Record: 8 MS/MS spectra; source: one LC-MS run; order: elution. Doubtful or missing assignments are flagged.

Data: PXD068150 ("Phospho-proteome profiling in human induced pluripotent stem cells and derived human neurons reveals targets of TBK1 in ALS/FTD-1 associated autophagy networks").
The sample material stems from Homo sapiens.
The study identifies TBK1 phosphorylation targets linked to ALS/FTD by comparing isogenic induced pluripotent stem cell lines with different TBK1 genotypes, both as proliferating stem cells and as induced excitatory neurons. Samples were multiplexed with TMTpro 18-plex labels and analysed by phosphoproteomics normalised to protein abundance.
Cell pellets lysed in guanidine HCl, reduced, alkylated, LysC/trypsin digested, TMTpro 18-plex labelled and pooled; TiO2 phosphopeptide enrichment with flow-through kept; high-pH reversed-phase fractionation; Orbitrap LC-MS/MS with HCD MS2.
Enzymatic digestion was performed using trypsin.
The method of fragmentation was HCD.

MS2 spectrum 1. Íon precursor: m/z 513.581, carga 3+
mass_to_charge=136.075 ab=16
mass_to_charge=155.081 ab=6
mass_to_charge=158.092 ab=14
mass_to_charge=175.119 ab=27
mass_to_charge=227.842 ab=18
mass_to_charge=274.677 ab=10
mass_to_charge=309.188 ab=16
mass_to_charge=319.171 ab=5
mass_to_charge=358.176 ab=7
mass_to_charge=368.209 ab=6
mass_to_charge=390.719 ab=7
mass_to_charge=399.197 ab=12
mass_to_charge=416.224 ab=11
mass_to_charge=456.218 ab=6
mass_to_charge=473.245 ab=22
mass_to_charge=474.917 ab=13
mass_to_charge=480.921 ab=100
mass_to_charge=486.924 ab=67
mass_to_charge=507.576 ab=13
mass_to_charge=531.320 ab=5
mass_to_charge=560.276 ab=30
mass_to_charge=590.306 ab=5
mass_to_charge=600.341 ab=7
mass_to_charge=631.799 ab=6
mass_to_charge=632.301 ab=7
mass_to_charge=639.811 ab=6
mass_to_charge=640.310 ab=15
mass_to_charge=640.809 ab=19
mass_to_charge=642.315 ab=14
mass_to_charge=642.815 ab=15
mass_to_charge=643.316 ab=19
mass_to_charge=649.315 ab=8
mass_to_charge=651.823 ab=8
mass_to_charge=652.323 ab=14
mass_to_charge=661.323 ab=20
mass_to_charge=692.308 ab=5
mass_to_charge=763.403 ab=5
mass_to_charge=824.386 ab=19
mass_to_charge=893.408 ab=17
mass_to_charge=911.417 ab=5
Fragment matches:
175.119: y1
319.171: y3
416.224: y4
473.245: y5
560.276: y6
661.323: y7
824.386: y8
274.677: b2 2+
358.176: b3 2+
158.092: y1-NH3
399.197: y4-NH3
456.218: y5-NH3
643.316: y7-H2O
893.408: y9-H3PO4
531.320: b2-NH3
309.188: b3-H3PO4 2+
390.719: b4-H3PO4 2+
590.306: b9-H3PO4 2+
480.921: precursor-H3PO4 3+
507.576: precursor-H2O 3+
155.081: int(GP)
136.075: Y immonium
Proposed peptides:
1. (tmtpro)-SRS(ph)YTSGPGSR (98%)

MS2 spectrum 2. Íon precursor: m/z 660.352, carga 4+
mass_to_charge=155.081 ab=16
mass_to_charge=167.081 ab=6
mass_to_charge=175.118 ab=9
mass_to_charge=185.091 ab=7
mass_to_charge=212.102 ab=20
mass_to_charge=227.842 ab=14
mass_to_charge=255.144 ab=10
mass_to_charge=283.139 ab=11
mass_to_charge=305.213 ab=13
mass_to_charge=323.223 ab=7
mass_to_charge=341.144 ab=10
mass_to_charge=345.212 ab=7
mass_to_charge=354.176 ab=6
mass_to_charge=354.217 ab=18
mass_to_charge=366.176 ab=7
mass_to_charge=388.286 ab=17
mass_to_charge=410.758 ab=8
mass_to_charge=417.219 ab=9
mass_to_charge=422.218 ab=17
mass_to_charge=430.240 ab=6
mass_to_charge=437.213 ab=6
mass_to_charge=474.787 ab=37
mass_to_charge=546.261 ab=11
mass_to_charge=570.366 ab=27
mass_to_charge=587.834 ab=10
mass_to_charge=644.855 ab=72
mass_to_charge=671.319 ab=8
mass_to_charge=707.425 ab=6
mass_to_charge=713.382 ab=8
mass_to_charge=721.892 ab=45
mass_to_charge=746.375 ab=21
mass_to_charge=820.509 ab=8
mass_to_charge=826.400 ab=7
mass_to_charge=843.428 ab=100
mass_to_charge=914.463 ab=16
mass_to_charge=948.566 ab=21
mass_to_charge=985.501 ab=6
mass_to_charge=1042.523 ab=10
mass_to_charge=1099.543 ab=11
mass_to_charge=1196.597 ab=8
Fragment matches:
175.118: y1
417.219: y3
546.261: y4
746.375: y6
843.428: y7
422.218: y7 2+
914.463: y8
985.501: y9
1042.523: y10
1099.543: y11
1196.597: y12
570.366: b2
707.425: b3
354.217: b3 2+
820.509: b4
410.758: b4 2+
948.566: b5
474.787: b5 2+
587.834: b7 2+
644.855: b8 2+
430.240: b8 3+
721.892: b10 2+
826.400: y7-NH3
345.212: b3-H2O 2+
713.382: b10-NH3 2+
155.081: int(PG)
167.081: int(PS-H2O)
185.091: int(PS)
212.102: int(NP)
283.139: int(PGGA)
341.144: int(PEN)
354.176: int(PGGAA)
366.176: int(NPGP)
437.213: int(PGPGGA)
305.213: intact tag
Proposed peptides:
1. (tmtpro)-KHHLQPENPGPGGAAPSLEQNR (60%)
2. K(tmtpro)HHLQPENPGPGGAAPSLEQNR (35%)

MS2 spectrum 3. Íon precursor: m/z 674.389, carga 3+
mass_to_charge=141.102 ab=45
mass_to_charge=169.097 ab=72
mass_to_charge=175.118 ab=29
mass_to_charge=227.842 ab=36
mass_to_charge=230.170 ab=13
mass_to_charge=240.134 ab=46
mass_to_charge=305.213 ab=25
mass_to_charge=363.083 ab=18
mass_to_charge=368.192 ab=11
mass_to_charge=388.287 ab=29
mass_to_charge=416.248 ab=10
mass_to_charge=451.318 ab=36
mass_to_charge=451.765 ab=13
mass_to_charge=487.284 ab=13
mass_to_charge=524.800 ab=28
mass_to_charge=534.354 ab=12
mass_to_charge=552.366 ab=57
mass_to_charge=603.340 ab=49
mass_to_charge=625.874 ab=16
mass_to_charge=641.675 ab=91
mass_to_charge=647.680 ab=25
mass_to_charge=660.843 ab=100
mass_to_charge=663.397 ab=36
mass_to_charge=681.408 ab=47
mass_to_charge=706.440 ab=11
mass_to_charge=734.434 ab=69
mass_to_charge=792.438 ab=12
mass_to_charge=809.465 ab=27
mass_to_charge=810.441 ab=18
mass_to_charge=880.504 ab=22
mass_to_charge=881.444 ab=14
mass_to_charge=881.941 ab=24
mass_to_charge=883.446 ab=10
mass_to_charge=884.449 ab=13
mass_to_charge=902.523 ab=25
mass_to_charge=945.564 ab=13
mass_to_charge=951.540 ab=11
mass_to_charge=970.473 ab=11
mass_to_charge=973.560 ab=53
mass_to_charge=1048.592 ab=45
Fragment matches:
451.318: y1
552.366: y2
681.408: y3
809.465: y4
880.504: y5
951.540: y6
1048.592: y7
524.800: y7 2+
534.354: b2
663.397: b3
734.434: b4
416.248: b5 2+
902.523: b6
451.765: b6 2+
973.560: b7
487.284: b7 2+
792.438: y4-NH3
706.440: a4
945.564: a7
141.102: int(AP-CO)
169.097: int(AP)
240.134: int(APA)
368.192: int(PAAQ)
305.213: intact tag
Proposed peptides:
1. K(tmtpro)TEAPAAPAAQETK(tmtpro) (85%)
2. (tmtpro)-KTEAPAAPAAQETK(tmtpro) (15%)

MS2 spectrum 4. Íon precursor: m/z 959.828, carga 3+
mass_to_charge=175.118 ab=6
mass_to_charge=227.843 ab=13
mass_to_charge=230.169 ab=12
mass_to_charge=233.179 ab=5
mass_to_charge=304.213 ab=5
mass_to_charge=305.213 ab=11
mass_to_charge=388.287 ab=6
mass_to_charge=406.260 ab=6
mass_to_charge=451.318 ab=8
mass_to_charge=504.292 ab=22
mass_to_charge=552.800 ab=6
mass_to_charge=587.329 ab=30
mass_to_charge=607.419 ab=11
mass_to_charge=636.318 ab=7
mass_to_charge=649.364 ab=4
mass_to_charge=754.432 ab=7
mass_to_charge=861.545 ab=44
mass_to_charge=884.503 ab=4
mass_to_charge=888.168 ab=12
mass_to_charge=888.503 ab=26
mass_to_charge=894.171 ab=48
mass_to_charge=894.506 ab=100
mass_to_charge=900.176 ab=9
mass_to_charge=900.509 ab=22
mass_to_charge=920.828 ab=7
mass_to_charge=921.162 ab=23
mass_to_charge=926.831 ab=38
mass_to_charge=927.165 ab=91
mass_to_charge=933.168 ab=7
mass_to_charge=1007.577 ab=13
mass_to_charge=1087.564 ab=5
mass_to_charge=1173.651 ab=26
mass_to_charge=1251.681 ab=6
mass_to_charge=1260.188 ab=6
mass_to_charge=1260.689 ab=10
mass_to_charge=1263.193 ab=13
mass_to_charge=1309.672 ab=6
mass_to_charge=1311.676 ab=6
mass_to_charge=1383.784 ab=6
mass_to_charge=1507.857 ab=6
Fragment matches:
451.318: y1
607.419: y2
304.213: y2 2+
1007.577: y6
504.292: y6 2+
636.318: y8 2+
406.260: b1
1173.651: y8-H3PO4
587.329: y8-H3PO4 2+
1383.784: y10-H3PO4
649.364: b7-H3PO4 2+
1507.857: b9-H3PO4
754.432: b9-H3PO4 2+
926.831: precursor-H3PO4 3+
305.213: intact tag
927.165: precursor-H3PO4 3+ M+1
Proposed peptides:
1. (tmtpro)-TSSK(tmtpro)ESS(ph)PIPS(ph)PTSDRK(tmtpro) picked at isotope +1 (35%)
2. (tmtpro)-TS(ph)SK(tmtpro)ESSPIPS(ph)PTSDRK(tmtpro) picked at isotope +1 (25%)
3. (tmtpro)-TSS(ph)K(tmtpro)ESSPIPS(ph)PTSDRK(tmtpro) picked at isotope +1 (20%)
4. (tmtpro)-TSSK(tmtpro)ES(ph)SPIPS(ph)PTSDRK(tmtpro) picked at isotope +1 (10%)

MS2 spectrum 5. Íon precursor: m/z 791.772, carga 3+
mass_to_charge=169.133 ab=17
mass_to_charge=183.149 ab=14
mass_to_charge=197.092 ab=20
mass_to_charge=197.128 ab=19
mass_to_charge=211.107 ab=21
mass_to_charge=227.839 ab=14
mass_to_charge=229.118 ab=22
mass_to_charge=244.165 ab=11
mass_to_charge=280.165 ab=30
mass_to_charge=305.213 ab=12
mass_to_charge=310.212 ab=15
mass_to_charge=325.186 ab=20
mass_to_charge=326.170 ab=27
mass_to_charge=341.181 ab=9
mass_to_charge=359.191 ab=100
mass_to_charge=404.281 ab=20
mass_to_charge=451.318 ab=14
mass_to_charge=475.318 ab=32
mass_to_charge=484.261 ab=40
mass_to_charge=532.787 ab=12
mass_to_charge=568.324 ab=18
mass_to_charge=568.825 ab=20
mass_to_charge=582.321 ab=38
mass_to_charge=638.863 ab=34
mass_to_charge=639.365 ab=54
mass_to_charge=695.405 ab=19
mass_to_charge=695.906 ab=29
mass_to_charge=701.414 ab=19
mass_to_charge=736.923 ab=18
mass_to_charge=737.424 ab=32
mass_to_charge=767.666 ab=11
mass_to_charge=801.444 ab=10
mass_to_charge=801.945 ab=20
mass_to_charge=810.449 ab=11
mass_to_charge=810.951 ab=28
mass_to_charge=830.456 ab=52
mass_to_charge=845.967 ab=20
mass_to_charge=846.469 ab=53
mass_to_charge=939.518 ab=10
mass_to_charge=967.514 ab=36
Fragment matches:
451.318: y1
475.318: b2
639.365: b9 2+
695.906: b10 2+
830.456: b5-NH3
737.424: b11-H2O 2+
305.213: intact tag
Proposed peptides:
1. (tmtpro)-AVESRTTDLLTDWEK(tmtpro) picked at isotope +1 (25%)

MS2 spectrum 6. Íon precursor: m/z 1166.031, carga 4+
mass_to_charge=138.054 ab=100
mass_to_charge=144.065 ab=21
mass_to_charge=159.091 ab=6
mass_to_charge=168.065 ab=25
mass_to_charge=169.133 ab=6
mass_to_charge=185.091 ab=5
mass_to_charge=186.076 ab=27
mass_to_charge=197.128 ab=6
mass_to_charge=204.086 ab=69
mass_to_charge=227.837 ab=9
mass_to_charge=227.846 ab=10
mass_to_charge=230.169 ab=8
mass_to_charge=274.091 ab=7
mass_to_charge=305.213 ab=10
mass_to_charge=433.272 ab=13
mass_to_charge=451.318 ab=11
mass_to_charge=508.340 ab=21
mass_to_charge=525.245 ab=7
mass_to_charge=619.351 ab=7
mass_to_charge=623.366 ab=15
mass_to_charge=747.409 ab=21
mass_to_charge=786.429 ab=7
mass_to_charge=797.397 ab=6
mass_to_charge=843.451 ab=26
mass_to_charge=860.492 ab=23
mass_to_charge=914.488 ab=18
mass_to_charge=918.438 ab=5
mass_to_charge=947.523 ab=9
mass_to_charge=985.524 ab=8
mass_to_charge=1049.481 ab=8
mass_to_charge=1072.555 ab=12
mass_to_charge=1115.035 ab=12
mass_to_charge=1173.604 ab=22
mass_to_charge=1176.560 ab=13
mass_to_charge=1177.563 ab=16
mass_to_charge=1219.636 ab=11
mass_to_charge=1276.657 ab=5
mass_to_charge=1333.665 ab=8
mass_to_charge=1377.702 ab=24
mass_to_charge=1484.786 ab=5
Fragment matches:
1176.560: y11
797.397: b4
1049.481: b6
525.245: b6 2+
159.091: W immonium
305.213: intact tag
1177.563: y11 M+1
Proposed peptides:
1. (tmtpro)-DTFEHDPSESIDEFN(deam)K(tmtpro)S(ph)SATSGDIWPGLSAYDNSPR (25%)
2. (tmtpro)-DTFEHDPSES(ph)IDEFNK(tmtpro)SSATSGDIWPGLSAYDNSPR picked at isotope +1 (5%)
3. (tmtpro)-DTFEHDPS(ph)ESIDEFNK(tmtpro)SSATSGDIWPGLSAYDNSPR picked at isotope +1 (5%)
4. (tmtpro)-DTFEHDPSESIDEFNK(tmtpro)S(ph)SATSGDIWPGLSAYDNSPR picked at isotope +1 (5%)

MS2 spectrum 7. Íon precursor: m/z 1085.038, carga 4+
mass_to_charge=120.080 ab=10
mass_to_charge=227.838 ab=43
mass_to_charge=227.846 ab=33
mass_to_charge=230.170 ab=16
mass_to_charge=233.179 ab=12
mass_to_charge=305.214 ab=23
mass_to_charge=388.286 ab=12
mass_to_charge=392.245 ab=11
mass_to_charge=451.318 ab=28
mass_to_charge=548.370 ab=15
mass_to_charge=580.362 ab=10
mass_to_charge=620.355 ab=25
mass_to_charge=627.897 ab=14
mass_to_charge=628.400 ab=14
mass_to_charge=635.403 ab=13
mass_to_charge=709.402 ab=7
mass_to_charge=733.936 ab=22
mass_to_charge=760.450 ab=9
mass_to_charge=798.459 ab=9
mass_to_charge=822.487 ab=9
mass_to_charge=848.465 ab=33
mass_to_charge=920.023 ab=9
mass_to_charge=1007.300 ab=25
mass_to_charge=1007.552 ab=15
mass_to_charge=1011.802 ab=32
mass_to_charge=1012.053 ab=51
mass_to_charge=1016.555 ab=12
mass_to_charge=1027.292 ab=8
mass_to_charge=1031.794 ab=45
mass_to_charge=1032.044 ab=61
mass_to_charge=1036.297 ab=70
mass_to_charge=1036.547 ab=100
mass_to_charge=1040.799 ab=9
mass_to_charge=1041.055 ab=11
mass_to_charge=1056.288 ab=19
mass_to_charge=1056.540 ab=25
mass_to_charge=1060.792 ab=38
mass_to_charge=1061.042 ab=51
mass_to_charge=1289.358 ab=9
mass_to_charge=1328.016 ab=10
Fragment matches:
451.318: y1
580.362: y2
709.402: y3
822.487: y4
627.897: y5 2+
733.936: y7 2+
798.459: y8 2+
392.245: b1
620.355: b3
848.465: b5
760.450: b9-H3PO4 2+
120.080: F immonium
305.214: intact tag
628.400: y5 2+ M+1
Proposed peptides:
1. (tmtpro)-SLDLDGLS(ph)K(tmtpro)SS(ph)QGS(ph)EFLEEPDK(tmtpro)LEEK(tmtpro) (30%)
2. (tmtpro)-SLDLDGLS(ph)K(tmtpro)S(ph)S(ph)QGSEFLEEPDK(tmtpro)LEEK(tmtpro) (25%)
3. (tmtpro)-SLDLDGLS(ph)K(tmtpro)S(ph)SQGS(ph)EFLEEPDK(tmtpro)LEEK(tmtpro) (25%)
4. (tmtpro)-SLDLDGLSK(tmtpro)S(ph)S(ph)QGS(ph)EFLEEPDK(tmtpro)LEEK(tmtpro) (5%)

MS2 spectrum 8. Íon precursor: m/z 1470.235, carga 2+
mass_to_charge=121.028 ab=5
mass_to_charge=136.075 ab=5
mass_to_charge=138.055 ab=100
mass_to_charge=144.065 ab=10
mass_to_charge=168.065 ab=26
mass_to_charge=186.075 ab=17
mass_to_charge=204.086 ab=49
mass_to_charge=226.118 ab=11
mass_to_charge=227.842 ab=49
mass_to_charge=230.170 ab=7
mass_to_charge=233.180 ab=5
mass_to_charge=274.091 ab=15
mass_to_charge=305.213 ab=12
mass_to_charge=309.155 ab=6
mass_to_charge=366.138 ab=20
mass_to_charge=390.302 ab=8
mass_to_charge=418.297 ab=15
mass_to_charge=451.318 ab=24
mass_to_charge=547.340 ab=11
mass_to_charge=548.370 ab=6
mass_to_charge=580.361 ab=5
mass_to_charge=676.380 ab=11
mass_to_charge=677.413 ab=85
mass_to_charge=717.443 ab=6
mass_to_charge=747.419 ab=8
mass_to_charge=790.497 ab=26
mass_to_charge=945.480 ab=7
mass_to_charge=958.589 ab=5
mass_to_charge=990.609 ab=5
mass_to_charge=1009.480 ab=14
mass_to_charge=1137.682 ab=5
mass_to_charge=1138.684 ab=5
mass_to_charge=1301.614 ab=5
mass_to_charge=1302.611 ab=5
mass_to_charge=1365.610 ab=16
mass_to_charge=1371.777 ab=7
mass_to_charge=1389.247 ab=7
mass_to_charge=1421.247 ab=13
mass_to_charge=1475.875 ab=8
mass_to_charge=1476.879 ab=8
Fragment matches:
451.318: y1
580.361: y2
677.413: y3
790.497: y4
990.609: y6
1137.682: y7
1475.875: y10
418.297: b1
547.340: b2
676.380: b3
747.419: b4
1009.480: b6
945.480: b6-CH4SO
1365.610: b10-H3PO4
390.302: a1
305.213: intact tag
1138.684: y7 M+1
1476.879: y10 M+1
Proposed peptides:
1. (tmtpro)-IEEAM(ox)DGSET(ph)PQLFTVLPEK(tmtpro) picked at isotope +1 (70%)
2. (tmtpro)-IEEAM(ox)DGS(ph)ETPQLFTVLPEK(tmtpro) picked at isotope +1 (25%)